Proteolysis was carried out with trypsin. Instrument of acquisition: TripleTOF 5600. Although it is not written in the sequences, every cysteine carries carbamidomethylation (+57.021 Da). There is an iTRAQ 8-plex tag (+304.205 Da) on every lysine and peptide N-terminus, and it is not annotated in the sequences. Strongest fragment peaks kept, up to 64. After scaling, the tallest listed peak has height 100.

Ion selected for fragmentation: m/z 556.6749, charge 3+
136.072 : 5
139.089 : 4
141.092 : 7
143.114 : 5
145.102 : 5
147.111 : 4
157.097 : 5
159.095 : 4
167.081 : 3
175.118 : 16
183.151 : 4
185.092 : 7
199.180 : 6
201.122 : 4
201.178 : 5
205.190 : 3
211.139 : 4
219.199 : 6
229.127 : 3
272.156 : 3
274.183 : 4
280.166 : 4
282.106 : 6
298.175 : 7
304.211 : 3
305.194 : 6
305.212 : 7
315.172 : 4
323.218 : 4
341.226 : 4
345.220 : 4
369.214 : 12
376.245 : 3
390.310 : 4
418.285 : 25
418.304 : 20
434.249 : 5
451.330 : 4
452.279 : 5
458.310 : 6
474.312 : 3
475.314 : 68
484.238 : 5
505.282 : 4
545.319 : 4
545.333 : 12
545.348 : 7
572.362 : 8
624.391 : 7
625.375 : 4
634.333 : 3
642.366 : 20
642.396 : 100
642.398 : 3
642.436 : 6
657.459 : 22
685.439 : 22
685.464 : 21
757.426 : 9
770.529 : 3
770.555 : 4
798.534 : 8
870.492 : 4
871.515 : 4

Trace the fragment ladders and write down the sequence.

The neutral mass is 1667.003 Da for the 3+ precursor at m/z 556.6749.

y series, reading in from the C-terminus, initial value water plus a proton (19.018):
y1 175.118: +156.100 = R
y2 274.183: +99.065 = V
y3 345.220: +71.037 = A
y4 458.310: +113.090 = L/I
y5 545.333: +87.023 = S
y6 642.396: +97.063 = P
y7 757.426: +115.030 = D
y8 870.492: +113.066 = L/I
Intact peptide (MH+) less the final y ion: 797.52 = a gap of unknown composition

From the N-terminus, the b series, with one proton (1.007) as its origin:
b1 418.304: +417.297 = L/I with the terminal +304.21
b2 475.314: +57.010 = G
b3 572.362: +97.048 = P
b4 685.464: +113.102 = L/I
b5 798.534: +113.070 = L/I

This spectrum was matched to LGPLLLDPSLAVR, which has a computed mass of 1667.029 Da. Note that the steps do not separate L from I.

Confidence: near certain, 99%
Assigned peaks:
157.097	internal PS-28
167.081	internal PS-18
175.118	y1
185.092	internal PS
201.122	internal SL
274.183	y2
280.166	internal PSL-18
298.175	internal PSL
305.212	intact tag
345.220	y3
418.304	b1
458.310	y4
475.314	b2
545.333	y5
572.362	b3
624.391	y6-18
625.375	y6-17
642.396	y6
657.459	a4
685.464	b4
757.426	y7
798.534	b5
870.492	y8